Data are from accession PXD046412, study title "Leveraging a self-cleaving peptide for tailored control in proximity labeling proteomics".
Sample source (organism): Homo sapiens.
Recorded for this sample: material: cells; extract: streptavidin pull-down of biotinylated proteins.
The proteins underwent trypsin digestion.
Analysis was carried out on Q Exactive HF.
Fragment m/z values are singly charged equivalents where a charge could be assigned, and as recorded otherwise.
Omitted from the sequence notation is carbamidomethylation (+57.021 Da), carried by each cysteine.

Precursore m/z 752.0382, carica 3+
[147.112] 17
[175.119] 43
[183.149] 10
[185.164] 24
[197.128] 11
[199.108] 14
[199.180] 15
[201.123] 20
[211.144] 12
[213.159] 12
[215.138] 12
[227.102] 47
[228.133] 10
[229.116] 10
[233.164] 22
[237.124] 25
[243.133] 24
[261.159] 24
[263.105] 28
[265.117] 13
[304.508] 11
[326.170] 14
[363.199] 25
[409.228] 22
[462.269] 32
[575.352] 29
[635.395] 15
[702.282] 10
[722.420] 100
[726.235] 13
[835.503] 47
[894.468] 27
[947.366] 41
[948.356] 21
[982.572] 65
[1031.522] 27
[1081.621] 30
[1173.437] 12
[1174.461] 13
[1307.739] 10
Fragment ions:
175.119 → y1
185.164 → int LV-CO
199.108 → int PE-CO
201.123 → int EV-CO
213.159 → int LV
227.102 → int PE
229.116 → int EV
233.164 → int FI-CO
261.159 → int FI
326.170 → int PEV
363.199 → y3
462.269 → y4
575.352 → y5
722.420 → y6
835.503 → y7
947.366 → b8
982.572 → y8
1307.739 → y11
Potential peptides:
1. NMHSFNTDPEVFIFLVSTR: high
Mods: none | Calculated monoisotopic mass: 2253.0888 Da | Error: +1.7 ppm | Share of listed intensity explained: 60% | Bond coverage: 8 of 18 | Source protein: Lymphoid-specific helicase (HELLS, Q9NRZ9) | Position in protein: 657-675 | Species: Homo sapiens | Neutral mass: 2253.093 Da